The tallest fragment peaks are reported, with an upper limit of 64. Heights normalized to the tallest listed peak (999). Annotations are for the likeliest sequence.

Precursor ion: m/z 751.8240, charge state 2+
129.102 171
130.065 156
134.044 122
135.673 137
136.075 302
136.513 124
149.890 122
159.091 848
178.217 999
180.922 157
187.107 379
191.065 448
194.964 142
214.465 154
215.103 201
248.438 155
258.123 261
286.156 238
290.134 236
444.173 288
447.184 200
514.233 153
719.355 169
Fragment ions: {"y1 +D": 134.044, "y2 +G": 191.065, "y3 +V": 290.134, "b2 +DV": 215.103, "b4 +ND": 444.173, "a2": 187.107, "int AW": 258.123, "int WV": 286.156, "imm(Y)": 136.075, "imm(W)": 159.091}
Top candidate: DVNDYVSYAWVGD
Match confidence: probable, 85%
Calculated monoisotopic mass: 1501.6361 Da
Precursor error: -1.8 ppm
Intensity explained: 54%
Bond coverage: 5 of 12
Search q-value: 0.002
Source protein: Inositol polyphosphate 5-phosphatase K (INPP5K, Q9BT40)
Taxon: Homo sapiens
Stretches of unproven order: D1-V2, N3-D4, Y5-W10

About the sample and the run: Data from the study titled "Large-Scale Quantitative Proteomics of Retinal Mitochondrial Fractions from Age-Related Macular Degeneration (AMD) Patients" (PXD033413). Material from Homo sapiens was analysed. Sample conditions: material: retinal pigment epithelium, organelle-enriched fraction; clinical group: no AMD (Minnesota Grading System stage 1). Enzyme: trypsin. The instrument in this experiment was Orbitrap Fusion Lumos.